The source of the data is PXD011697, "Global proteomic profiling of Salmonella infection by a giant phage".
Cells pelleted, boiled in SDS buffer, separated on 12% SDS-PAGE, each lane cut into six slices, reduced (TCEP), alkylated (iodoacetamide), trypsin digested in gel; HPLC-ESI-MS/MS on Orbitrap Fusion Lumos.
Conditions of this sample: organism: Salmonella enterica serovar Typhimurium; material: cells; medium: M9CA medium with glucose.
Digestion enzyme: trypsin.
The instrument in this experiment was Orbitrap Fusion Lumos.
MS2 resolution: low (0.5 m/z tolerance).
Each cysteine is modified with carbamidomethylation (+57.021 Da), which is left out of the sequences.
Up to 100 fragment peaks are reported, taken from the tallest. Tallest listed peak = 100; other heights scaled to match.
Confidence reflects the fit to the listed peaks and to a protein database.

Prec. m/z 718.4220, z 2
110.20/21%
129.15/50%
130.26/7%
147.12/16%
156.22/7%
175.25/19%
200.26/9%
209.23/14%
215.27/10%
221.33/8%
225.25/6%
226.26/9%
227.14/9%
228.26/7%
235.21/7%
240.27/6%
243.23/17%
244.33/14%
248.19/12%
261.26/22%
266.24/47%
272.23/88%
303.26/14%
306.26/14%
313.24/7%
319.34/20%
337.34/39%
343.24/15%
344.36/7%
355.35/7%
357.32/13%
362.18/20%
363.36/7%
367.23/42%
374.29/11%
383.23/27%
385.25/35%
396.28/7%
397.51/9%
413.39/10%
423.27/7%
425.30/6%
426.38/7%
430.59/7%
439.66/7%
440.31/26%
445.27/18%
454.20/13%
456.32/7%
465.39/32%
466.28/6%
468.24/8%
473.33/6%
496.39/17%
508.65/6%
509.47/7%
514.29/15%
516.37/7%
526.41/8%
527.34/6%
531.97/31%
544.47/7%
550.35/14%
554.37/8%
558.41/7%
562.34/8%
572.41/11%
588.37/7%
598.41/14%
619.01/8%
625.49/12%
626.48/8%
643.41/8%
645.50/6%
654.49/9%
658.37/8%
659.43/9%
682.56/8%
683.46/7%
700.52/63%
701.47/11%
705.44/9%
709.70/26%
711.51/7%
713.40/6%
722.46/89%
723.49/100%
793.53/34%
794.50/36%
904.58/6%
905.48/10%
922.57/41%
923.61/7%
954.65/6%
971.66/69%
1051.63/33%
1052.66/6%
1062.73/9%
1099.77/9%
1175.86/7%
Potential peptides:
* KAHKPGSATIALNK [near certain]
Modified residues: none; Chemical formula: C63H110N20O18; Calculated monoisotopic mass: 1434.8307 Da; Error: -0.9 ppm; Share of listed intensity explained: 30%; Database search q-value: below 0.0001; Measured neutral mass: 1434.829 Da; Order not fixed by the main ion series: G6-A8
Interpreted peaks: 110.20 [Imm-H] | 129.15 [y(1)-18] | 147.12 [y(1)] | 200.26 [b(2)] | 243.23 [y(2)-18] | 261.26 [y(2)] | 319.34 [b(3)-18] | 337.34 [b(3)] | 357.32 [y(3)-17] | 374.29 [y(3)] | 445.27 [y(4)] | 465.39 [b(4)] | 466.28 [b(4) isotope] | 496.39 [b(10)^2+] | 531.97 [b(11)^2+] | 544.47 [b(5)-18] | 550.35 [y(11)^2+] | 558.41 [y(5)] | 562.34 [b(5)] | 619.01 [y(12)^2+] | 654.49 [y(13)^2+] | 659.43 [y(6)] | 709.70 [parent-18^2+] | 954.65 [y(10)-17] | 971.66 [y(10)] | 1062.73 [b(11)] | 1099.77 [y(11)] | 1175.86 [b(12)]